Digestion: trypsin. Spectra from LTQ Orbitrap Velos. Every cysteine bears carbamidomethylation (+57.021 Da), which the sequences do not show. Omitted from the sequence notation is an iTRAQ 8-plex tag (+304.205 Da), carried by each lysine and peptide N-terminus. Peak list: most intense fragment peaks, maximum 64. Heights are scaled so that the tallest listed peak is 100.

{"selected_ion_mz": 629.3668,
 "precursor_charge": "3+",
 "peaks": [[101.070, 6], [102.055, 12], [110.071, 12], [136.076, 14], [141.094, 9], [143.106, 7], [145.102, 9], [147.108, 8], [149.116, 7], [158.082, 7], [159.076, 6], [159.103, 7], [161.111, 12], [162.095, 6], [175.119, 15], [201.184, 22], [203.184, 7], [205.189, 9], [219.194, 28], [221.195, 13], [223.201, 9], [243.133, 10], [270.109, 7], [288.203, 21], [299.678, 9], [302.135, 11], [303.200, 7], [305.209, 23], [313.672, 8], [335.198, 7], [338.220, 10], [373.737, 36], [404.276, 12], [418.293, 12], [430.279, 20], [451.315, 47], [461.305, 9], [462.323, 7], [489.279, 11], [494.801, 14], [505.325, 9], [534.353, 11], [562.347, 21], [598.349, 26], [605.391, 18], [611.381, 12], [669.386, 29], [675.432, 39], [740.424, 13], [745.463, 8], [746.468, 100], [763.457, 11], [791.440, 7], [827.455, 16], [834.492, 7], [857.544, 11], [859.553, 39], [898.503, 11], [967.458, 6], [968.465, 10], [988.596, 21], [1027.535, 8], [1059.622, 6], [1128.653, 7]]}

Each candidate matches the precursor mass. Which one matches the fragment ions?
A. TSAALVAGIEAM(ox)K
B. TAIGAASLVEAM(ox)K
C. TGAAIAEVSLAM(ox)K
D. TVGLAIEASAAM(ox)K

Choose D, TVGLAIEASAAM(ox)K. Match counts for b and y ions: 5 for A, 5 for B, 5 for C and 16 for D.

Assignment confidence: very high, 98%
Peak assignments: imm E 102.055 | internal-AS 159.076 | internal-IE 243.133 | y2(2+) 299.678 | y3-CH4SO(2+) 303.200 | cleaved tag 305.209 | y3(2+) 335.198 | y1 451.315 | b2 505.325 | a3 534.353 | b3 562.347 | y2 598.349 | y3-CH4SO 605.391 | y3 669.386 | b4 675.432 | y4 740.424 | b5 746.468 | y5-CH4SO 763.457 | y5 827.455 | y6-CH4SO 834.492 | b6 859.553 | y6 898.503 | b7 988.596 | y7 1027.535 | b8 1059.622 | b9-H2O 1128.653